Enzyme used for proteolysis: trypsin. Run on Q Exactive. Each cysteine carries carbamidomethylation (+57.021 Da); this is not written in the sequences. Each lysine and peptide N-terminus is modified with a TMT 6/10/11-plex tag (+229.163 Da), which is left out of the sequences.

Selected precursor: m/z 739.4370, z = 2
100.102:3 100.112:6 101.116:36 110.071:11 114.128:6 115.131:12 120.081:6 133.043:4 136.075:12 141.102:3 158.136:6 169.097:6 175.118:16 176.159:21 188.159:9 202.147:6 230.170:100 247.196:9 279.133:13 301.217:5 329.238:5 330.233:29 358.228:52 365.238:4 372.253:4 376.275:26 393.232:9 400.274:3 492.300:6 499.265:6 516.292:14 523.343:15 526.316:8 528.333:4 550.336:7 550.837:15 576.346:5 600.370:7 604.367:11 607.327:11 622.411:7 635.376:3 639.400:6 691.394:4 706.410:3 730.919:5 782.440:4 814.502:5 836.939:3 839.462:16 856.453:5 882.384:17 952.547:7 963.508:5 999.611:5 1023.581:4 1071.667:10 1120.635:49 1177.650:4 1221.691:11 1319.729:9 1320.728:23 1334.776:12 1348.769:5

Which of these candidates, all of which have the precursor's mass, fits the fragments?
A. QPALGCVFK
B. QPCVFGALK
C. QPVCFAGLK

The answer is QPALGCVFK, option A.

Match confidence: 99%
What each peak is: immonium F at 120.081, immonium C(cam) at 133.043, intact tag at 230.170, a1 at 330.233, b1 at 358.228, y1 at 376.275, y2 at 523.343, b3 at 526.316, y3 at 622.411, b4 at 639.400, precursor-NH3^2 at 730.919, y4 at 782.440, y5 at 839.462, b6 at 856.453, y6 at 952.547, y7 at 1023.581, y8 at 1120.635